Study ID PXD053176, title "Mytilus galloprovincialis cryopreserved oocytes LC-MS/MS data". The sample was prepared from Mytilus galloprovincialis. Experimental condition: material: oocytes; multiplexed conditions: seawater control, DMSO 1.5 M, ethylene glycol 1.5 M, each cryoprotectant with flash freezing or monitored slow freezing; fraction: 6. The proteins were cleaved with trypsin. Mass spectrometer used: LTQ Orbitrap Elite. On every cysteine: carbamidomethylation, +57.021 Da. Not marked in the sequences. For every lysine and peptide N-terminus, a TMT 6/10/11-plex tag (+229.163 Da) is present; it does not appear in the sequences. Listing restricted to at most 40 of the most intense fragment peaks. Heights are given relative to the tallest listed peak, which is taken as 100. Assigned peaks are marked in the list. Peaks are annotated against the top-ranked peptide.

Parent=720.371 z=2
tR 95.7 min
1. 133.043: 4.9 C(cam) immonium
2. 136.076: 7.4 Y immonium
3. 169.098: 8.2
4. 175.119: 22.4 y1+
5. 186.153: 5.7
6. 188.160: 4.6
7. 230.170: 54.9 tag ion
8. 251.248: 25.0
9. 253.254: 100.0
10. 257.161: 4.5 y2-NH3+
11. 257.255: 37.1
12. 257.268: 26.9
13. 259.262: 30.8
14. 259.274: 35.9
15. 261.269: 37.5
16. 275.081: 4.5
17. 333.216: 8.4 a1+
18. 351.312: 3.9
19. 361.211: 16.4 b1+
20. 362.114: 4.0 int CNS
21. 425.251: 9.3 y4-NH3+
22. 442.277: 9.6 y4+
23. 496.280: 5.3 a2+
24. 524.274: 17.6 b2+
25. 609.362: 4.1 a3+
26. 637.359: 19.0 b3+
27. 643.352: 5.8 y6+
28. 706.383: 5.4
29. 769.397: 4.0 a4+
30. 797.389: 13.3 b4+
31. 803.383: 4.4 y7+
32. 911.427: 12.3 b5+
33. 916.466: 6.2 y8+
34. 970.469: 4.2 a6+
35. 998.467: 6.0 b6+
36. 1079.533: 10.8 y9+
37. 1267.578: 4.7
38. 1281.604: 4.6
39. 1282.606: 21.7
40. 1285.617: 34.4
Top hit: MYLCNSPAVR
Confidence: very high
Mods: only the fixed ones
Share of listed intensity explained: 39%
Bond coverage: 7 of 9